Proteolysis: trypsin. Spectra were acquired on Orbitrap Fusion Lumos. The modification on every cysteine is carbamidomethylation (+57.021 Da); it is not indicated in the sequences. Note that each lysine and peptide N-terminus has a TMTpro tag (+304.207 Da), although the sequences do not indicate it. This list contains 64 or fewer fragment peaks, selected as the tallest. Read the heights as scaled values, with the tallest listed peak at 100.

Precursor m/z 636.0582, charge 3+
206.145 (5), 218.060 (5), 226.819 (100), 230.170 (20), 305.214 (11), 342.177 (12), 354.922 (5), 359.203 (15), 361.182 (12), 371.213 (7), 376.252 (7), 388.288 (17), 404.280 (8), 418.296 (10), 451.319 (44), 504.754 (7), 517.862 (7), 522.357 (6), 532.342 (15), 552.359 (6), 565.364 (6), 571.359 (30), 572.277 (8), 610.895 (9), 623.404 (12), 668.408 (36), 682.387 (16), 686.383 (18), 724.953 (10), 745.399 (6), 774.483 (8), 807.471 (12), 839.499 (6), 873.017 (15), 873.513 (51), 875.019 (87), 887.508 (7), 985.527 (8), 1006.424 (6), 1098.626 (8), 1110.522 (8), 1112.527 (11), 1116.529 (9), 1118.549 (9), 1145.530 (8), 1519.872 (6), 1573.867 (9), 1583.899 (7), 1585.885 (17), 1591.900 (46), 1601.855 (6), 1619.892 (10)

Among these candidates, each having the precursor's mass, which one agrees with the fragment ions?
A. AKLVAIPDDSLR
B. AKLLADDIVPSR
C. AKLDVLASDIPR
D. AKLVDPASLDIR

B
The number of matched b and y ions is 3 for A, 11 for B, 3 for C and 3 for D.

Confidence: high
Labelled peaks: 359.203 (y3); 571.359 (y5); 686.383 (y6); 985.527 (y9); 1098.626 (y10); 376.252 (b1); 517.862 (b4^2+); 610.895 (b6^2+); 668.408 (b7^2+); 724.953 (b8^2+); 774.483 (b9^2+); 342.177 (y3-17); 305.214 (tag ion)